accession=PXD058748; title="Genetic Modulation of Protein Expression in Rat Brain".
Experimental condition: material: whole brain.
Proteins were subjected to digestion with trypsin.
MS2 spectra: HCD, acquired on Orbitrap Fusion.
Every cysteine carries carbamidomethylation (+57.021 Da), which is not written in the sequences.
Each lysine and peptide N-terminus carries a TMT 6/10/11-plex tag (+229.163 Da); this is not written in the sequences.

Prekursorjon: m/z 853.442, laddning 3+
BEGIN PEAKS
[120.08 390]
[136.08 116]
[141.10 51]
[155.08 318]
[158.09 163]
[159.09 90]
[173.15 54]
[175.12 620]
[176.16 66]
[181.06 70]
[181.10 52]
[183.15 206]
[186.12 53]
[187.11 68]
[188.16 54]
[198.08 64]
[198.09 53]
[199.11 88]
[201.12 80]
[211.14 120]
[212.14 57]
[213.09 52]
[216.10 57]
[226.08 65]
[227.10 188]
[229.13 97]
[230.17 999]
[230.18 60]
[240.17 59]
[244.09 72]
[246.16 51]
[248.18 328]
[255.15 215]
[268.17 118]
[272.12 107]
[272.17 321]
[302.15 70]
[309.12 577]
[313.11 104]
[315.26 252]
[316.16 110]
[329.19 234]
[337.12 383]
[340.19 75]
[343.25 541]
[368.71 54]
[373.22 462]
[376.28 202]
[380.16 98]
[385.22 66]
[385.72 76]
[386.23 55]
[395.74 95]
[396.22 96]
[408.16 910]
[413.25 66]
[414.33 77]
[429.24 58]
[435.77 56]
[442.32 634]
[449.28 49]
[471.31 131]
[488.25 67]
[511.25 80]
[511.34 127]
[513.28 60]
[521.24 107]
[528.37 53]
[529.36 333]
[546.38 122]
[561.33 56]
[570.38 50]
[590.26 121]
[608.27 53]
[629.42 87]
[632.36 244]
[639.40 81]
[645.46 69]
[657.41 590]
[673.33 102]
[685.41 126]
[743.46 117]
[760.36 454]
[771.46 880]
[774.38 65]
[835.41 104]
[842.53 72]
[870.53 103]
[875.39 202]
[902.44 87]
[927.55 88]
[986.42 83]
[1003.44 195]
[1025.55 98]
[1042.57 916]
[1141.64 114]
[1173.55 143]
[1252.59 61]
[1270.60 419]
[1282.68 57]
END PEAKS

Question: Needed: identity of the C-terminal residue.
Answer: R (arginine).

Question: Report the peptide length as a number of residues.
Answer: It has 22 residues.

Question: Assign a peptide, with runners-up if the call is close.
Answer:
1. IVSQNVGDVFPGIQDSGQDTPR (firm)

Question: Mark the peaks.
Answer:
- whole tag, 230.17
- b8, 1042.57
- b5, 771.46
- b2, 442.32
- y1, 175.12
- b4, 657.41
- b1, 343.25
- y3, 373.22
- y7, 760.36
- y12, 1270.60
- imm. F, 120.08
- b3, 529.36
- y2, 272.17
- int(PG), 155.08
- a1, 315.26
- y2-NH3, 255.15
- y8, 875.39
- y9, 1003.44
- y1-NH3, 158.09
- y11, 1173.55
- b3-H2O, 511.34
- int(PGI), 268.17
- a5, 743.46
- b9, 1141.64
- int(VGD), 272.12
- b6, 870.53
- y6, 673.33
- b8-NH3, 1025.55
- int(PGIQ), 396.22
- b7, 927.55
- int(TP), 199.11
- a4, 629.42
- y9-NH3, 986.42
- b4-H2O, 639.40
- int(PGIQD), 511.25
- a2, 414.33
- int(QD), 244.09
- a6, 842.53
- int(FPG), 302.15
- int(VS), 187.11
- y4, 488.25
- y12-H2O, 1252.59
- int(SQ), 216.10
- int(SQ-H2O), 198.09
- int(TP-H2O), 181.10

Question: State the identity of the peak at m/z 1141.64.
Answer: m/z 1141.64 represents b9, namely the first 9 residues (IVSQNVGDV), charge 1+.

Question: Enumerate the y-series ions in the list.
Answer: y1, y2, y3, y4, y6, y7, y8, y9, y11 and y12.

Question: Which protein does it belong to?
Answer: Zinc finger and BTB domain containing 20 (Zbtb20, D4A1U1), residues 211 to 232.

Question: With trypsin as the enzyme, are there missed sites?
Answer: Missed cleavages: none.